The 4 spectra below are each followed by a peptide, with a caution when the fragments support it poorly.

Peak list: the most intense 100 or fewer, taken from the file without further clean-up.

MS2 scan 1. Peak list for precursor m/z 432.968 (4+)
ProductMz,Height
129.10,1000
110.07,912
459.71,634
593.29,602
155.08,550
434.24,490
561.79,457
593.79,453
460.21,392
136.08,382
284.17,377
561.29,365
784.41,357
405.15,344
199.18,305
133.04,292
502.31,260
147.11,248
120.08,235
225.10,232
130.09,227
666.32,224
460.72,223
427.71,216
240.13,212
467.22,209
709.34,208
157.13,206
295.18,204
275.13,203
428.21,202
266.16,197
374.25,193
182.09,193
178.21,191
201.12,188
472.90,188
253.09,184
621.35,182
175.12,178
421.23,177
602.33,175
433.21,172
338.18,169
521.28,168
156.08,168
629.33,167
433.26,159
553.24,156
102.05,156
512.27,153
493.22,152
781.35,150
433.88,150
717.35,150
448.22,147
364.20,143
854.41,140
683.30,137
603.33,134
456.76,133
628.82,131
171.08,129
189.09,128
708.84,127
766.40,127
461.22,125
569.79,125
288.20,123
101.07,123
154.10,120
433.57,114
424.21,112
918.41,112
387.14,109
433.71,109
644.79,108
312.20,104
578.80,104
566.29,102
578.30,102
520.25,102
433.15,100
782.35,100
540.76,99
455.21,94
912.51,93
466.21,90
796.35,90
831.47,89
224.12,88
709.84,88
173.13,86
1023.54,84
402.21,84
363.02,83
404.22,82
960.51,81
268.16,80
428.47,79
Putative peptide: QAIC(cam)TNEKYSLHHK [confident]
PTMs: carbamidomethylation on C4 | Bond coverage: 10 of 13 | Order taken from the database: Q1-I3, S10-L11
Fragment annotation: 147.11: y1 +K, 284.17: y2 +H, 421.23: y3 +H, 621.35: y5 +SL, 784.41: y6 +Y, 912.51: y7 +K, 456.76: y7++, 521.28: y8++ +E, 578.30: y9++ +N, 628.82: y10++ +T, 708.84: y11++ +C(cam), 472.90: y11+++, 129.10: y1-H2O, 130.09: y1-NH3, 266.16: y2-H2O, 766.40: y6-H2O, 1023.54: y8-H2O, 512.27: y8-H2O++, 569.79: y9-NH3++, 182.09: b2-H2O, 295.18: b3-H2O, 455.21: b4-H2O, 101.07: a1, 428.47: parent-H2O++++, 338.18: internal-SLH, 102.05: immonium E, 110.07: immonium H, 133.04: immonium C(cam), 136.08: immonium Y, 578.80: y9++ isotope, 629.33: y10++ isotope, 709.34: y11++ isotope, 709.84: y11++ 2nd isotope

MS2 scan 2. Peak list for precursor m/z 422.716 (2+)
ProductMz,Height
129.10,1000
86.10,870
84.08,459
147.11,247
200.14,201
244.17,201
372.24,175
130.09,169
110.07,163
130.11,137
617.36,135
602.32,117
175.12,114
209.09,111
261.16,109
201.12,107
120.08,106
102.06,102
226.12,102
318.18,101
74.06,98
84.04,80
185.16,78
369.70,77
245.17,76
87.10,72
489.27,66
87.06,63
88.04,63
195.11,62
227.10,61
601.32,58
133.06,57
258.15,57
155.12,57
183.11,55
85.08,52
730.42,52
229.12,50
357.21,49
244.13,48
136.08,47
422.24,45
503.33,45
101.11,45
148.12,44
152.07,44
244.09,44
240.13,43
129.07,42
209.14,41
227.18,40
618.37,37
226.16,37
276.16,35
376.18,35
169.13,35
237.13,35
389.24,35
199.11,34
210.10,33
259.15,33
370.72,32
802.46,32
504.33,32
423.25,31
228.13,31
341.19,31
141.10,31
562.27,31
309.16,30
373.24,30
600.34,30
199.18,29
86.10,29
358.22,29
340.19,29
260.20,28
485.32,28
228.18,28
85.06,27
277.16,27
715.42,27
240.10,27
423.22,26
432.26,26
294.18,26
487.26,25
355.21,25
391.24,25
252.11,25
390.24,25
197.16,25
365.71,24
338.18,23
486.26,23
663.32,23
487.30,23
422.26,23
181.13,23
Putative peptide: not identified

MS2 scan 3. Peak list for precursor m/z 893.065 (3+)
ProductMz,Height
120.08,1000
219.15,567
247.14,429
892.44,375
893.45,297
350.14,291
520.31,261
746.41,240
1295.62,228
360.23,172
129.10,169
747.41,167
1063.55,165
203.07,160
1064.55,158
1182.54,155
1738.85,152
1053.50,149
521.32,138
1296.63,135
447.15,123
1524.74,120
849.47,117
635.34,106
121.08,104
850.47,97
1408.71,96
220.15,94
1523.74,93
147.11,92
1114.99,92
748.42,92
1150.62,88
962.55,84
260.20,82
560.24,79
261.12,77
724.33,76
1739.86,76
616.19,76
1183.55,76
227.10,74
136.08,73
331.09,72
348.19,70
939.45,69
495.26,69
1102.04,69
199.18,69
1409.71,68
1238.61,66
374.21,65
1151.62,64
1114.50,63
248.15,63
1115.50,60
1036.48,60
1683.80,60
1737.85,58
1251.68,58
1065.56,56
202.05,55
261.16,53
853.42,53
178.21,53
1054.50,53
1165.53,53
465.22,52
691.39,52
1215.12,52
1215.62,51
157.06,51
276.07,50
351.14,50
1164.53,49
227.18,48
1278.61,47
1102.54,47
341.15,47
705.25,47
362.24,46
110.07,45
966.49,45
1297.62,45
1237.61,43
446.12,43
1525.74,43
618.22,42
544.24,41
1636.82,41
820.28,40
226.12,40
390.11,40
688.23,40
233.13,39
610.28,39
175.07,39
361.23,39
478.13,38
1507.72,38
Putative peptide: SDFVSDC(cam)DNLDILENSKNDFSNK isolated at M+1 [confident]
PTMs: carbamidomethylation on C7 | Bond coverage: 16 of 22 | Order taken from the database: S1-D2, S5-N9, S16-K17
Fragment annotation: 147.11: y1 +K, 261.16: y2 +N, 348.19: y3 +S, 495.26: y4 +F, 610.28: y5 +D, 724.33: y6 +N, 939.45: y8 +SK, 1053.50: y9 +N, 1182.54: y10 +E, 1295.62: y11 +L, 1408.71: y12 +I, 1523.74: y13 +D, 1636.82: y14 +L, 1114.50: y19++, 203.07: b2 +SD, 350.14: b3 +F, 129.10: y1-H2O, 1036.48: y9-NH3, 1164.53: y10-H2O, 1278.61: y11-NH3, 175.07: a2, 390.11: internal-C(cam)DN, 478.13: internal-SDC(cam)D, 120.08: immonium F, 121.08: immonium F isotope, 351.14: b3 isotope, 1054.50: y9 isotope, 1114.99: y19++ isotope, 1115.50: y19++ 2nd isotope, 1165.53: y10-H2O isotope, 1183.55: y10 isotope, 1296.63: y11 isotope, 1297.62: y11 2nd isotope, 1409.71: y12 isotope, 1524.74: y13 isotope, 1525.74: y13 2nd isotope

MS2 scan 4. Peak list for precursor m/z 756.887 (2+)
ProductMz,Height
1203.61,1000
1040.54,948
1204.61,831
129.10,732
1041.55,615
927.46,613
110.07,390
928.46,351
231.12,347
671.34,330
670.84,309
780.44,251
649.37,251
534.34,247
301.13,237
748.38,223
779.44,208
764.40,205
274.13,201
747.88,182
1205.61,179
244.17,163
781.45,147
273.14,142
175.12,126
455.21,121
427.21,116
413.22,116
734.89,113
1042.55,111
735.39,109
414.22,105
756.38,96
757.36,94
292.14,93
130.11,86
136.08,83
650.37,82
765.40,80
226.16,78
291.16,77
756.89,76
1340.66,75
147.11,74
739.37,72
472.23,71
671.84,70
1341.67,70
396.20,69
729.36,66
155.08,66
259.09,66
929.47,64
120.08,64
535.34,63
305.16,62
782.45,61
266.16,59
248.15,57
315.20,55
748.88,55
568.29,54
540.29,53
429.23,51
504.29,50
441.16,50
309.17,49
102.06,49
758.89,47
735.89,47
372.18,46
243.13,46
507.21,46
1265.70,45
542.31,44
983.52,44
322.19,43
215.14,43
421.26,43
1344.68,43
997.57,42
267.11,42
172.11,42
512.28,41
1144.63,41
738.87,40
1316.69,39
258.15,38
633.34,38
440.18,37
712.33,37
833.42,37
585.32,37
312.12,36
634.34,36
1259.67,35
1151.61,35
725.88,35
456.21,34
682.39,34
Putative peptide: unassigned

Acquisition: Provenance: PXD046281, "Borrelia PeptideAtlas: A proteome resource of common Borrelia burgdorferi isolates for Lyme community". The sample comes from Borreliella burgdorferi. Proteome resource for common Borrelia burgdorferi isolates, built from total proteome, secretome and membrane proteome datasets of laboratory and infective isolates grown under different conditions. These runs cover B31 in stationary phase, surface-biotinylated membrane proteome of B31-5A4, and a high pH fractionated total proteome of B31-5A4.